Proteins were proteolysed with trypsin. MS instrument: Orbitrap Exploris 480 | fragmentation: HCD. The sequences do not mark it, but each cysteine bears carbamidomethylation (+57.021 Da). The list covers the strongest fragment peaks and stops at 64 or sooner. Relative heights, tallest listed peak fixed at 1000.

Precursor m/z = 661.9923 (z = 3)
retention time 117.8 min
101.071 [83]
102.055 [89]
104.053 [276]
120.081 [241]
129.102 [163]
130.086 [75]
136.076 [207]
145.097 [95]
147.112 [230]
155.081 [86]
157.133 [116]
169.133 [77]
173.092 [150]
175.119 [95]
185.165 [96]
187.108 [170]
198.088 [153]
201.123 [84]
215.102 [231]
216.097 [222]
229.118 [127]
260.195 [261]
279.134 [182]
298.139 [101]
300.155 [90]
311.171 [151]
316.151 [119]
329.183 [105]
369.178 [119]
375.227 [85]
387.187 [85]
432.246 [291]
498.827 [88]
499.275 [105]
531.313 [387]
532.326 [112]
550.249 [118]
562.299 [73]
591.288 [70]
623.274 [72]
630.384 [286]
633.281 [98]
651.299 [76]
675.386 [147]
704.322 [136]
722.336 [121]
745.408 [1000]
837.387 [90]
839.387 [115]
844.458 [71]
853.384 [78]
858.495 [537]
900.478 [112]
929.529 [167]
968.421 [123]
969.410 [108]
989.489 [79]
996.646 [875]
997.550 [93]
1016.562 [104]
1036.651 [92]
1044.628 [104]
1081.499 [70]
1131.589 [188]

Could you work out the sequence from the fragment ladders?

Charge 3+ and m/z 661.9923 put the neutral mass of the precursor at 1982.955 Da.

Start at 19.018 (water plus a proton) and follow the y series from the C-terminus:
y1 147.112: +128.094 = K
y2 260.195: +113.083 = L/I
y3 375.227: +115.032 = D
y4 432.246: +57.019 = G
y5 531.313: +99.067 = V
y6 630.384: +99.071 = V
y7 745.408: +115.024 = D
y8 858.495: +113.087 = L/I
y9 929.529: +71.034 = A
y10 1016.562: +87.033 = S
y11 1131.589: +115.027 = D
From the last y ion to the intact peptide (MH+): 852.37 = residues not identified by this step

Series: b; read from: N-terminus; start: a proton (1.007):
b2 215.102: +214.095 = a gap that fits D + V (order open)
b3 316.151: +101.049 = T
b4 387.187: +71.036 = A
b5 550.249: +163.062 = Y
b6 651.299: +101.050 = T
b7 722.336: +71.037 = A
b8 853.384: +131.048 = M

Partial sequence: [214.095 Da]TAYTAMDSALDVVGDLK. Any L could be I.

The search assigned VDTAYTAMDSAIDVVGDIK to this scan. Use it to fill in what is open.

214.095: VD, 214.095 by calculation
The peptide's calculated mass is 1982.951 Da.

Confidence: confident
Peak annotations: 104.05 -> imm M, 129.10 -> y1-H2O+, 130.09 -> y1-NH3+, 136.08 -> imm Y, 145.10 -> int. TA-CO, 147.11 -> y1+, 155.08 -> int. TA-H2O, 173.09 -> int. TA, 187.11 -> a2+, 201.12 -> int. ID-CO, 215.10 -> b2+, 229.12 -> int. ID, 260.20 -> y2+, 298.14 -> b3-H2O+, 300.16 -> int. AID, 316.15 -> b3+, 369.18 -> b4-H2O+, 375.23 -> y3+, 387.19 -> b4+, 432.25 -> y4+, 531.31 -> y5+, 550.25 -> b5+, 630.38 -> y6+, 633.28 -> b6-H2O+, 651.30 -> b6+, 704.32 -> b7-H2O+, 722.34 -> b7+, 745.41 -> y7+, 853.38 -> b8+, 858.50 -> y8+, 929.53 -> y9+, 1016.56 -> y10+, 1131.59 -> y11+